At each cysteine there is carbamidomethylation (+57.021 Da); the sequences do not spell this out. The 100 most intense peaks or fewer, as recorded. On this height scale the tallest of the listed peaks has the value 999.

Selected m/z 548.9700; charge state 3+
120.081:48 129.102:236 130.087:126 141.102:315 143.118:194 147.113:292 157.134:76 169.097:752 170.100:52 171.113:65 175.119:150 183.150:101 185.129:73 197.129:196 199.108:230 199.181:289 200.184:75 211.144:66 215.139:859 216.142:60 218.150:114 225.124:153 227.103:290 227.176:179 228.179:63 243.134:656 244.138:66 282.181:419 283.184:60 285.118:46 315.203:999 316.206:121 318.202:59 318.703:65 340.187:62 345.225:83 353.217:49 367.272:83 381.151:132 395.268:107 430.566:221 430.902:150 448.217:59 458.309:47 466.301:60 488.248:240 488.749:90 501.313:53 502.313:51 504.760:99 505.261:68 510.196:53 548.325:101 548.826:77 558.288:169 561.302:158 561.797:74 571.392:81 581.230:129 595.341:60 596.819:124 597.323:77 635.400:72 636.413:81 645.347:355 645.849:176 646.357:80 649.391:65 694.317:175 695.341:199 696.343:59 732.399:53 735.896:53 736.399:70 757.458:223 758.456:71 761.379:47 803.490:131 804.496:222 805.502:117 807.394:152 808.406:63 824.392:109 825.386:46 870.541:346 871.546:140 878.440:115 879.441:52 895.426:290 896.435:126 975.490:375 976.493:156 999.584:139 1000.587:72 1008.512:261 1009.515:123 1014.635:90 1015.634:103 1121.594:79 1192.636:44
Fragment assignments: 147.113: y(1); 218.150: y(2); 315.203: y(3); 558.288: y(6); 695.341: y(7); 824.392: y(8); 895.426: y(9); 448.217: y(9)^2; 1008.512: y(10); 504.760: y(10)^2; 1121.594: y(11); 561.302: y(11)^2; 1192.636: y(12); 596.819: y(12)^2; 645.347: y(13)^2; 430.566: y(13)^3; 243.134: b(2); 129.102: y(1)-H2O; 130.087: y(1)-NH3; 225.124: b(2)-H2O; 215.139: a(2); 282.181: int(LPA); 381.151: int(HGAD); 395.268: int(LLPA); 466.301: int(PAILA); 595.341: int(PAILAE); 216.142: a(2) M+1; 244.138: b(2) M+1; 283.184: int(LPA) M+1; 316.206: y(3) M+1; 430.902: y(13)^3 M+1; 505.261: y(10)^2 M+1; 597.323: y(12)^2 M+1; 645.849: y(13)^2 M+1; 696.343: y(7) M+1; 896.435: y(9) M+1; 1009.515: y(10) M+1
Leading candidate: ELLPAILAEHGADPAK (prob. 99%)
Theoretical neutral mass: 1643.8883 Da
Error: -0.1 ppm
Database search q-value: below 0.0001
Organism: Frankia alni
Observed mass: 1643.888 Da

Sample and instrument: The sample originates from Frankia alni ACN14a. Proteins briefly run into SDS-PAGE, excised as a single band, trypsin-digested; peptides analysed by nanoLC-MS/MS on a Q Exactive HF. Sample details: strain: ACN14a. The protease used was trypsin.